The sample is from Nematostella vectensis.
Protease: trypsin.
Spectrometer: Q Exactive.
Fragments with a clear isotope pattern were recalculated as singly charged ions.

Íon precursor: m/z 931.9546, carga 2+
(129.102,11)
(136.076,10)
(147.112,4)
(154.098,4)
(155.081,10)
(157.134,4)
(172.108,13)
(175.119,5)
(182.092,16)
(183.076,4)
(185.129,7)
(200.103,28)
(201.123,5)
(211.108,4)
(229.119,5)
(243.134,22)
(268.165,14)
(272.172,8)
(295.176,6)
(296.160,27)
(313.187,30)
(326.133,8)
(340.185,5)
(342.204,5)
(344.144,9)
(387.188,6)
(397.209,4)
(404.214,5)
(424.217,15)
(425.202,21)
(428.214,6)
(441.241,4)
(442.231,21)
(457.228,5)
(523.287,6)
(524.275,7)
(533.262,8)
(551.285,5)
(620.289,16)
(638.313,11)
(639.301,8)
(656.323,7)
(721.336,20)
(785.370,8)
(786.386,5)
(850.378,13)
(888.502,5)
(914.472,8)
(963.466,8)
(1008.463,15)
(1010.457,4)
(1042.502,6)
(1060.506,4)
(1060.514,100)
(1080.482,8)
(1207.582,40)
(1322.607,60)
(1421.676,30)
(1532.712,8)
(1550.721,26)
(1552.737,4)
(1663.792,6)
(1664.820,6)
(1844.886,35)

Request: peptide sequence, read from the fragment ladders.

The uncharged mass of the precursor at m/z 931.9546 (2+) is 1861.895 Da.

Reading the y ions from the C-terminus, with water plus a proton (19.018) as the start:
y1 147.112: +128.094 = K
y3 404.214: +257.102 = perhaps A + W, or C(+57.02) + P, or E + Q (order unknown)
y4 533.262: +129.048 = E
y5 620.289: +87.027 = S
y6 721.336: +101.047 = T
y7 850.378: +129.042 = E
y8 963.466: +113.088 = L/I
y9 1060.514: +97.048 = P
y10 1207.582: +147.068 = F
y11 1322.607: +115.025 = D
y12 1421.676: +99.069 = V
y13 1550.721: +129.045 = E
y14 1663.792: +113.071 = L/I
Remaining mass between the last y ion and MH+: 199.11 = perhaps A + Q (order unknown)

The b series goes from the N-terminus, and its starting value is a proton (1.007):
b2 200.103: +199.096 = perhaps A + Q (order unknown)
b3 313.187: +113.084 = L/I
b4 442.231: +129.044 = E
b6 656.323: +214.092 = perhaps D + V (order unknown)

Together the steps give [gap 199.096]LEVDFPLETSE[gap 257.102]K, with each open stretch written as its mass. Mass does not tell L from I, so L stands for either.

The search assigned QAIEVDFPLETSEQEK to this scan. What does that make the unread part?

199.096 Da is QA, whose residues add up to 199.096.
257.102 Da is QE, whose residues add up to 257.101.
Whole peptide: calculated 1861.895 Da, measured 1861.895.

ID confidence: confident, 99%
Peak labels:
* 129.102 = y1-H2O+
* 147.112 = y1+
* 157.134 = internal-AI-CO
* 172.108 = a2+
* 182.092 = b2-H2O+
* 183.076 = b2-NH3+
* 185.129 = internal-AI
* 200.103 = b2+
* 201.123 = internal-EV-CO
* 211.108 = internal-EV-H2O
* 229.119 = internal-EV
* 243.134 = internal-IE
* 295.176 = b3-H2O+
* 296.160 = b3-NH3+
* 313.187 = b3+
* 326.133 = internal-EVD-H2O
* 340.185 = internal-PLE
* 342.204 = internal-IEV
* 344.144 = internal-EVD
* 387.188 = y3-NH3+
* 404.214 = y3+
* 424.217 = b4-H2O+
* 425.202 = b4-NH3+
* 442.231 = b4+
* 457.228 = internal-IEVD
* 523.287 = b5-H2O+
* 524.275 = b5-NH3+
* 533.262 = y4+
* 620.289 = y5+
* 638.313 = b6-H2O+
* 639.301 = b6-NH3+
* 656.323 = b6+
* 721.336 = y6+
* 850.378 = y7+
* 963.466 = y8+
* 1042.502 = y9-H2O+
* 1060.514 = y9+
* 1207.582 = y10+
* 1322.607 = y11+
* 1421.676 = y12+
* 1532.712 = y13-H2O+
* 1550.721 = y13+
* 1663.792 = y14+